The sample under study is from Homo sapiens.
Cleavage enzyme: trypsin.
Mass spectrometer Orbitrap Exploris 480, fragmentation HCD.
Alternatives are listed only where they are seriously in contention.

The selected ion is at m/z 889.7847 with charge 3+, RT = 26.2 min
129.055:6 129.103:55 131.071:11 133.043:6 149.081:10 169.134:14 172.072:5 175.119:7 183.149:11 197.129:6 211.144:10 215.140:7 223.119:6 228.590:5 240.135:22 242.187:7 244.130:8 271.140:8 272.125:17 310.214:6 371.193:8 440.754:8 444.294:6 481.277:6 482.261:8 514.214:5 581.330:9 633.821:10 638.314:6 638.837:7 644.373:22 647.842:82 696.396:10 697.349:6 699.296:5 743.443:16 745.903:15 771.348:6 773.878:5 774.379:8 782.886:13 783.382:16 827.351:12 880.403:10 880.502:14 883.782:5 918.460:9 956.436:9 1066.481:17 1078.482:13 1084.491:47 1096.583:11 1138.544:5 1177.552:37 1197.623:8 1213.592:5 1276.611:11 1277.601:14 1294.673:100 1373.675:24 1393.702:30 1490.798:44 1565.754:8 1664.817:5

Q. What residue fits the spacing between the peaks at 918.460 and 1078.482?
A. Observed difference: 160.022. Matching residue: cysteine (C) with carbamidomethylation. Residue mass: 160.031.

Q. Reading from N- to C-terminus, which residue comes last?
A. R (arginine).

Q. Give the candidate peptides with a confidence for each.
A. LKGSSNTTEC[+57.0215]VPVPTSEHVAEIVGR
Assignment confidence: confident

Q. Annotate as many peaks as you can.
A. 175.12 (y(1)); 444.29 (y(4)); 644.37 (y(6)); 743.44 (y(7)); 880.50 (y(8)); 440.75 (y(8)(2+)); 1096.58 (y(10)); 1197.62 (y(11)); 1294.67 (y(12)); 647.84 (y(12)(2+)); 1490.80 (y(14)); 745.90 (y(14)(2+)); 1213.59 (y(23)(2+)); 242.19 (b(2)); 918.46 (b(9)); 1078.48 (b(10)); 1177.55 (b(11)); 1373.68 (b(13)); 638.84 (y(12)-H2O(2+)); 883.78 (precursor-H2O(3+)); 169.13 (int. VP-CO); 197.13 (int. VP); 482.26 (int. PVPTS); 133.04 (immonium C(cam))

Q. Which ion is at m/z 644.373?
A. Peak at m/z 644.373, assigned y(6): the last 6 residues (AEIVGR), charge 1+.

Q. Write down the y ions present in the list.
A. y1, y4, y6, y7, y8, y10, y11, y12, y14 and y23.

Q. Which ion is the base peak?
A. What appears at m/z 1294.673 is y(12), namely the last 12 residues (PTSEHVAEIVGR), charge 1+.